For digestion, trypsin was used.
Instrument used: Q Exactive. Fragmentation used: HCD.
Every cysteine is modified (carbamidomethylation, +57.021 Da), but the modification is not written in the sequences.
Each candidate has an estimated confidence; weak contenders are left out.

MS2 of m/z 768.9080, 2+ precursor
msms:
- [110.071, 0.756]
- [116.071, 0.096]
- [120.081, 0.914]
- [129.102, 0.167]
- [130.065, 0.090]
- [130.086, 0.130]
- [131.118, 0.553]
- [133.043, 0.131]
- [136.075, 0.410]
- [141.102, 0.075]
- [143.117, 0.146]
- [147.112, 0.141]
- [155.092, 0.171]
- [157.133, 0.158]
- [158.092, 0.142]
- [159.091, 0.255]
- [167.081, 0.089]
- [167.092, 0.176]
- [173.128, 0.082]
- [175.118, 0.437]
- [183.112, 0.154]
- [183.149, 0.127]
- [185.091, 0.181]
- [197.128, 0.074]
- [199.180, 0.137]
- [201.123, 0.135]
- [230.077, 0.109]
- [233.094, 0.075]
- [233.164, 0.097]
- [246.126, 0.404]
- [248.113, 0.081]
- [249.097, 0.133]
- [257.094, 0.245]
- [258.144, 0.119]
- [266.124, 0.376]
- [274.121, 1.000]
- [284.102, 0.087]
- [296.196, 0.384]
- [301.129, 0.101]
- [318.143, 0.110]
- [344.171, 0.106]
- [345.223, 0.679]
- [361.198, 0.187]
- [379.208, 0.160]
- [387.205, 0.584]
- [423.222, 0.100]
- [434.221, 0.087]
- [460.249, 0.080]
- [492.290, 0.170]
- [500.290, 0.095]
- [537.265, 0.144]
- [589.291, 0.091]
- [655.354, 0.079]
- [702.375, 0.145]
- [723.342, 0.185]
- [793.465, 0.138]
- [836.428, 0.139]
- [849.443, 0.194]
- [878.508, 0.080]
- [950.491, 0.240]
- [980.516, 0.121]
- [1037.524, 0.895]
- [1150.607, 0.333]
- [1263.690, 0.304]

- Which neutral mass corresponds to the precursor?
  1535.801 Da [(m/z − 1.00728) × 2].

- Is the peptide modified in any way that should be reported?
  None.

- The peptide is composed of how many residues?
  It contains 13 residues.

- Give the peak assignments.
  - Imm-F, 120.081
- Imm-C(cam), 133.043
- y1-17, 158.092
- internal-IS-28, 173.128
- y1, 175.118
- internal-IS-18, 183.112
- internal-IS, 201.123
- a2, 246.126
- b2, 274.121
- y3, 345.223
- b3, 387.205
- y4, 460.249
- b4, 500.290
- y5, 589.291
- y6, 702.375
- y7, 849.443
- y8, 950.491
- y9, 1037.524
- y10, 1150.607
- y11, 1263.690

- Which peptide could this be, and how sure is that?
  LCLISTFIEDGIR
Conf.: very strong
Alternative assignments: none found
Probable co-eluting peptide: HQLIYDPIGTNDVIWNFEK (3+), giving y1 147.112, b2 266.124, b3 379.208, y3 423.222, b4 492.290, y4 537.265, b5 655.354, y5 723.342, y6 836.428, b8 980.516